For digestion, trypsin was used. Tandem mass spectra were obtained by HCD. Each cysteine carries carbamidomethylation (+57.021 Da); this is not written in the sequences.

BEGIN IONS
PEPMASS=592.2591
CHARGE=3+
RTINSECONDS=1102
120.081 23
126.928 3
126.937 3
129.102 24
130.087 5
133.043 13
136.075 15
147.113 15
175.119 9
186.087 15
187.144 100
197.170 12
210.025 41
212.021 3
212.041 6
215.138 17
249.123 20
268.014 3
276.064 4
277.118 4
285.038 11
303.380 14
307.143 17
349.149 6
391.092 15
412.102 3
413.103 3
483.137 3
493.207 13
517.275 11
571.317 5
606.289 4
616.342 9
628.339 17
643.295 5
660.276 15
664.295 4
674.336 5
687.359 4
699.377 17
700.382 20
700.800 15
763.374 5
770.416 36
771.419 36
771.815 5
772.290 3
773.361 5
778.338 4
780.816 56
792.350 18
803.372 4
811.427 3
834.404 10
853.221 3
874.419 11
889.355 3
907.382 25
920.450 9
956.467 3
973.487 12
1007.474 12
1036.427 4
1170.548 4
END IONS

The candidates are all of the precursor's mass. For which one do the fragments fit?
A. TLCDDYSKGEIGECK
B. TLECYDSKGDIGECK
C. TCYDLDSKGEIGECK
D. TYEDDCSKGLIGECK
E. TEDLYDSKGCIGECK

Selected: A, TLCDDYSKGEIGECK. A count of matched b and y ions gives 12 for A, 7 for B, 7 for C, 4 for D and 4 for E.

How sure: 99%
Annotated peaks: 129.102 = y_1-H2O, 130.087 = y_1-NH3, 133.043 = C(cam) immonium, 136.075 = Y immonium, 147.113 = y_1, 187.144 = a_2, 215.138 = b_2, 307.143 = y_2, 391.092 = int. CDD, 493.207 = y_4, 606.289 = y_5, 643.295 = y_11++, 700.800 = y_12++, 771.815 = y_13-H2O++, 780.816 = y_13++, 792.350 = y_7, 920.450 = y_8, 1007.474 = y_9, 1170.548 = y_10
Likely also present: ANYAM(+15.99)VGDAVR [z=2] - 175.119 = y_1, 186.087 = b_2, 349.149 = b_3, 517.275 = y_5, 616.342 = y_6, 763.374 = y_7